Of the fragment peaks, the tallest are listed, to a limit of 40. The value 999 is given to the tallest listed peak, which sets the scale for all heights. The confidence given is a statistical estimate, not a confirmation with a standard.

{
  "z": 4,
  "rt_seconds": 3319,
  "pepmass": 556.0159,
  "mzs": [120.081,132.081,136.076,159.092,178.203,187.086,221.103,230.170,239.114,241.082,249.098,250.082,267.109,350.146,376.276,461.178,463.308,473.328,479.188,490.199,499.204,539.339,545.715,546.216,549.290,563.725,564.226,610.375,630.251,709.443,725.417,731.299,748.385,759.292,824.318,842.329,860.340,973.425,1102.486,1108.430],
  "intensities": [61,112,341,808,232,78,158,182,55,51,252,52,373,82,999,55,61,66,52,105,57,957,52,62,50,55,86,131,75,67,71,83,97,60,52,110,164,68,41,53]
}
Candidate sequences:
  EHTEFTDHELQEWYK(+229.16) (confidence 0.99)
Mods: a TMT 6/10/11-plex tag on K15
Elemental formula: C98[13C]4H142N23[15N]O32
Calculated mass: 2220.0327 Da
Share of listed intensity explained: 73%
Cleavages seen: 7 of 14
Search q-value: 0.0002
Protein: Hippocalcin-like protein 1 (Hpcal1, P62748)
Position in protein: 18-32
Protein's organism: Mus musculus
Precursor neutral mass: 2220.034 Da
Annotation: {"y1": 376.276, "y2": 539.339, "y3": 725.417, "b2": 267.109, "b7": 860.340, "b8++": 499.204, "b9++": 563.725, "b2-H2O": 249.098, "b3-H2O": 350.146, "b4-H2O": 479.188, "b7-H2O": 842.329, "b8-H2O++": 490.199, "b9-H2O": 1108.430, "a2": 239.114, "imm. F": 120.081, "imm. Y": 136.076, "imm. W": 159.092, "intact tag": 230.170}

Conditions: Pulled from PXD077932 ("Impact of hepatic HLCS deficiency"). This sample is of Mus musculus origin. Proteins were proteolysed with trypsin. Spectra from Orbitrap Fusion Lumos, fragmentation method HCD.